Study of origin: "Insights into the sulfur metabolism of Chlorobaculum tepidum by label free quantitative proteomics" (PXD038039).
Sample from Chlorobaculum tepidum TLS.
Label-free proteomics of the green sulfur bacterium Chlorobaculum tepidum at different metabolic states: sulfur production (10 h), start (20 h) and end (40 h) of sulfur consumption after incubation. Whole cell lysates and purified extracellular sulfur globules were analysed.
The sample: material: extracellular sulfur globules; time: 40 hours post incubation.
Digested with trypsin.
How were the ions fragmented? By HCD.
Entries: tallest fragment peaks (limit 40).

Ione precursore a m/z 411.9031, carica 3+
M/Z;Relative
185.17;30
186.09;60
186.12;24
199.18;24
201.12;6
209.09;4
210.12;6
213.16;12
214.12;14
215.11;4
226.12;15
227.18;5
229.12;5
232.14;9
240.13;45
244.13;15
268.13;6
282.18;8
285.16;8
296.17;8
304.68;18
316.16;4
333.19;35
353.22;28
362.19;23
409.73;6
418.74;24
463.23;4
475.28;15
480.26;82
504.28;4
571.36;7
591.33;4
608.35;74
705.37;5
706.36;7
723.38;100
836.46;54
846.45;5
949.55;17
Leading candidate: ANVIIDKFTGR (high, 99%)
Modifications: none; Molecular formula: C55H92N16O16; Theoretical neutral mass: 1232.6877 Da; Error: -0.2 ppm; Matched intensity: 86%; Bonds covered: 8 of 10; Protein's organism: Chlorobaculum tepidum; Order not fixed by the main ion series: A1-N2, G10-R11
Labelled peaks: 185.17 is internal VI-CO, 186.09 is b2, 186.12 is internal NV-CO, 199.18 is internal II-CO, 201.12 is internal ID-CO, 213.16 is internal VI, 214.12 is internal NV, 215.11 is y2-NH3, 227.18 is internal II, 229.12 is internal ID, 232.14 is y2, 244.13 is internal DK, 268.13 is b3-NH3, 285.16 is b3, 296.17 is y5-NH3^2, 304.68 is y5^2, 316.16 is y3-NH3, 333.19 is y3, 362.19 is y6^2, 409.73 is y7-H2O^2, 418.74 is y7^2, 463.23 is y4-NH3, 475.28 is y8^2, 480.26 is y4, 504.28 is internal IDKF, 591.33 is y5-NH3, 608.35 is y5, 705.37 is y6-H2O, 706.36 is y6-NH3, 723.38 is y6, 836.46 is y7, 949.55 is y8